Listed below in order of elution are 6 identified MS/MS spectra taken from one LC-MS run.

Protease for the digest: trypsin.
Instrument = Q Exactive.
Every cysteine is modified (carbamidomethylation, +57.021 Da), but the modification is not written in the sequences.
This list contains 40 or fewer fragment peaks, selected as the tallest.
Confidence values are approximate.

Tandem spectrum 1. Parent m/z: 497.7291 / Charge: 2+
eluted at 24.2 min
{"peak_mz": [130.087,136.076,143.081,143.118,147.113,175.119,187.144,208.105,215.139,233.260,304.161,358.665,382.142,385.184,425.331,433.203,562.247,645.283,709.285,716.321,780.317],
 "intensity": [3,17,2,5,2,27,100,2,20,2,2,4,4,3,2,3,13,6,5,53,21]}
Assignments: y1 +R = 175.119; y2 +E = 304.161; y5 +M(+15.99)EE = 709.285; y6 +A = 780.317; b2 +TL = 215.139; b4 +AM(+15.99) = 433.203; b5 +E = 562.247; y5-CH4SO = 645.283; y6-CH4SO = 716.321; a2 = 187.144
Likeliest peptide: TLAM(+15.99)EEER
Est. probability: 0.99
Runners-up: none close
Molecular formula: C39H67N11O17S; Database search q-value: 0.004; Peptide ends: one end was not made by the enzyme; Order not fixed by the main ion series: T1-L2

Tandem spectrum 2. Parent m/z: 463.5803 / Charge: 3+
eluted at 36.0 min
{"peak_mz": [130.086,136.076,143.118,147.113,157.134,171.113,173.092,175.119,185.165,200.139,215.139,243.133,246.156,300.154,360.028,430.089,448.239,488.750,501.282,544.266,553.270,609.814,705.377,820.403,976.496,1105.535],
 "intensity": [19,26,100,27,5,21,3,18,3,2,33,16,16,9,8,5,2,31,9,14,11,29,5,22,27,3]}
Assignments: y1 +K = 147.113; y4 +TAE = 448.239; y6 +KE = 705.377; y7 +N(+0.98) = 820.403; y9 +GV = 976.496; y9^2+ = 488.750; y10 +E = 1105.535; y10^2+ = 553.270; y11^2+ +L = 609.814; b2 +AV = 171.113; y1-NH3 = 130.086; y10-H2O^2+ = 544.266; a2 = 143.118; int. TA = 173.092; int. LE-CO = 215.139; int. LE = 243.133; int. LEG = 300.154
Likeliest peptide: AVLEGVN(+0.98)KETAEK
Est. probability: 0.99
Runners-up: none close
Molecular formula: C59H101N15O23; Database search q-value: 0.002; Order not fixed by the main ion series: A1-V2, G5-V6, K8-E9, T10-E12

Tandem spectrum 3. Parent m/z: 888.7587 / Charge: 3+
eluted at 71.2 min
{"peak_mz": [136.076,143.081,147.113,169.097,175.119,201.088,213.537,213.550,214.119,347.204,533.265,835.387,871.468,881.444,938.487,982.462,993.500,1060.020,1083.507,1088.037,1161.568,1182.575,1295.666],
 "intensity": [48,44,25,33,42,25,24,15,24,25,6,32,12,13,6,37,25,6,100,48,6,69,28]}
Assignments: y1 +R = 175.119; y3 +TA = 347.204; y8 = 835.387; y9 +F = 982.462; y10 +T = 1083.507; y11 +V = 1182.575; y12 +L = 1295.666; b2 +AA = 143.081; b3 +A = 214.119; int. AE = 201.088; imm Y = 136.076
Likeliest peptide: AAAEM(+15.99)GEQLDATYLVTFTQSGDTAR selected as M+2
Est. probability: 0.90
Runners-up: none close
Molecular formula: C112H176N30O43S; Order not fixed by the main ion series: E4-Y13, T18-D22, T23-A24

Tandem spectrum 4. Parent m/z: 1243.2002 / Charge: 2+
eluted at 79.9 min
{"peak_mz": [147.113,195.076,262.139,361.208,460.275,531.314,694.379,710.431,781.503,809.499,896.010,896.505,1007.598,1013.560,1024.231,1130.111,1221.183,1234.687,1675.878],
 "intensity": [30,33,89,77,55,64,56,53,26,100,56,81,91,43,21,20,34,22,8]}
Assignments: y1 +K = 147.113; y2 +D = 262.139; y3 +V = 361.208; y4 +V = 460.275; y5 +A = 531.314; y6 +Y = 694.379; y16 = 1675.878; b7 = 710.431; b8 +V = 809.499; b10 +PT = 1007.598; b18^2+ = 896.010; a8 = 781.503; b18^2+ 13C = 896.505
Likeliest peptide: LIGAAQRVPTPTGSLTNLYAVVDK selected as M+1
Est. probability: 0.90
Runners-up: none close
Molecular formula: C111H186N30O34; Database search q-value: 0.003; Order not fixed by the main ion series: L1-R7, P9-T10, P11-L18

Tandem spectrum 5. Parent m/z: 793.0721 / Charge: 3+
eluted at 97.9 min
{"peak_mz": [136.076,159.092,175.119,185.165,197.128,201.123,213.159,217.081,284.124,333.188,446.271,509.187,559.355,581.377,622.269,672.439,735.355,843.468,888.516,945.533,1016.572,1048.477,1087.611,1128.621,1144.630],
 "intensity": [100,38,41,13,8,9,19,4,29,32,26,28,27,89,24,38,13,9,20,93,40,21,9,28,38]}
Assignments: y1 +R = 175.119; y3 +SA = 333.188; y4 +L = 446.271; y5 +I = 559.355; y6 +I = 672.439; y8 +SE = 888.516; y9 +G = 945.533; y10 +A = 1016.572; y11 +A = 1087.611; y12 +G = 1144.630; b2 +DT = 217.081; b4 +YE = 509.187; b5 +I = 622.269; b6 +L = 735.355; int. LS = 201.123; int. DPA = 284.124; imm Y = 136.076
Likeliest peptide: DTYEILDPADVGAAGSEIILSAR selected as M+1
Est. probability: 0.99
Runners-up: none close
Molecular formula: C103H166N26O38; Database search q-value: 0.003; Order not fixed by the main ion series: D1-T2, Y3-E4, D7-V11, S16-E17, S21-A22

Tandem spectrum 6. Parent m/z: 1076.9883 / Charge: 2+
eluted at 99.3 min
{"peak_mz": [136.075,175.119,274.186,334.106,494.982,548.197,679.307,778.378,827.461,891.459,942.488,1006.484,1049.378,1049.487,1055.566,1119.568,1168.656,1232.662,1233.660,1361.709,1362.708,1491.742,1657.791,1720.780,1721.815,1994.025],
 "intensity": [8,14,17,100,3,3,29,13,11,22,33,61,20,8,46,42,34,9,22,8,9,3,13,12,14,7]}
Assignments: y1 +R = 175.119; y2 +V = 274.186; y5 +EM(+15.99)E = 679.307; y6 +V = 778.378; y7 +L = 891.459; y8 +D = 1006.484; y9 +L = 1119.568; y10 +L = 1232.662; y11 +E = 1361.709; y7-CH4SO = 827.461; y8-CH4SO = 942.488; y9-CH4SO = 1055.566; y10-CH4SO = 1168.656; y10 13C = 1233.660; y11 13C = 1362.708
Likeliest peptide: ADMVEDEELLDLVEM(+15.99)EVR selected as M+2
Est. probability: 0.90
Runners-up: none close
Molecular formula: C89H147N21O36S2; Order not fixed by the main ion series: A1-E7, E14-E16